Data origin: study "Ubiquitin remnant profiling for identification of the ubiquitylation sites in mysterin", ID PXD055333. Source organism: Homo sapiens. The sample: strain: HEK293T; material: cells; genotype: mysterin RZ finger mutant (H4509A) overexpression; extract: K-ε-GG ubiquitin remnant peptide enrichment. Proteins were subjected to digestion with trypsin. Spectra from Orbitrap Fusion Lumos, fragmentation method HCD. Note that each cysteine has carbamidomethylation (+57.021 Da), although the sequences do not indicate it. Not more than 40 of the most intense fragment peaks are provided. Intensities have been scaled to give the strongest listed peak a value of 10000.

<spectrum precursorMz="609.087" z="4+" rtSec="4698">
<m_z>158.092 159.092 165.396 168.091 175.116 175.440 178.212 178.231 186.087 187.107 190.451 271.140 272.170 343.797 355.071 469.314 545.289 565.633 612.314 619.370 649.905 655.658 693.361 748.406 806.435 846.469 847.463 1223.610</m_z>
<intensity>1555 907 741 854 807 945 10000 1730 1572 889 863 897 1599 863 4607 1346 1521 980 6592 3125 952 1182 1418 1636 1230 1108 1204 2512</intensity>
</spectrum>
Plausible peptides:
1) NASGSVILK(+114.04)ILPSYQEPHLPR, 0.90
Modifications: a diglycine remnant of ubiquitin on K9
Formula: C109H177N31O32
Monoisotopic mass: 2432.3176 Da
Explained intensity: 41%
Taxon: Homo sapiens
Precursor neutral mass: 2432.319 Da
Labelled peaks:
175.116,y1+
272.170,y2+
619.370,y5+
748.406,y6+
1223.610,y10+
612.314,y10++
846.469,y13++
186.087,b2+
158.092,a2+
469.314,int. ILK(+114.04)